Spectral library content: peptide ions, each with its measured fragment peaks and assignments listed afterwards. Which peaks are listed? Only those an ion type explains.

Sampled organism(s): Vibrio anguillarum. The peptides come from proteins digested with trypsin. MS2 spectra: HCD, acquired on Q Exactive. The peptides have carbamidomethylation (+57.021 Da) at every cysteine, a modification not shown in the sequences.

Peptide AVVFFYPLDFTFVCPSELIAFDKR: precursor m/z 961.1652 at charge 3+
270.181;68.8 = b3
296.124;3.8 = PSE-H2O internal
303.214;100.0 = y2
314.135;3.2 = PSE internal
326.171;66.6 = PLD internal
346.140;7.7 = DFT-H2O internal
364.149;4.4 = DFT internal
374.208;4.0 = YPL internal
389.255;9.9 = a4
394.213;15.6 = VFF internal
417.249;8.2 = b4
418.243;7.0 = y3
458.207;6.0 = FFY internal
473.240;13.9 = PLDF internal
489.236;6.8 = YPLD internal
564.319;3.3 = b5
565.311;5.0 = y4
574.289;6.4 = PLDFT internal
636.347;9.8 = y5
721.356;5.3 = PLDFTF internal
749.434;4.3 = y6
862.515;3.6 = y7
1175.644;15.9 = y10
1335.671;14.3 = y11
1434.745;5.2 = y12
1435.750;5.3 = y12+i
Estimated probability: 99%